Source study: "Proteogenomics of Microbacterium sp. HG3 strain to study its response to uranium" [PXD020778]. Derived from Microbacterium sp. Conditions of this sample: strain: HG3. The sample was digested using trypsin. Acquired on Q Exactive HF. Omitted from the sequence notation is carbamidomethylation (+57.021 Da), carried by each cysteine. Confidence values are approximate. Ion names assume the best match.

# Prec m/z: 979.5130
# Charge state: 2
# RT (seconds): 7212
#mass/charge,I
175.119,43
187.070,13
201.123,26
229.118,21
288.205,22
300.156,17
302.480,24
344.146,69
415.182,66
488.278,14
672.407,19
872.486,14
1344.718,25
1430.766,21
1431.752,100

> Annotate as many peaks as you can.
y1 (175.12), y2 (288.21), y4 (488.28), y6 (672.41), y8 (872.49), y13 (1430.77), b2 (229.12), b3 (344.15), b4 (415.18), a2 (201.12), internal-DA (187.07), internal-LDA (300.16)

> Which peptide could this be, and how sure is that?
{"DLDALSTEQLAELAAEIR": 0.99}

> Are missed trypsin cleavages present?
Missed cleavages: none.

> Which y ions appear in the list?
y1, y2, y4, y6, y8 and y13.

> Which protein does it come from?
1-deoxy-D-xylulose-5-phosphate synthase (dxs2, A0A4Y4B5Q2, Microbacterium maritypicum), residues 12 to 29; number of other genes with the same peptide: 1.

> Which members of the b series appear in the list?
b2, b3 and b4.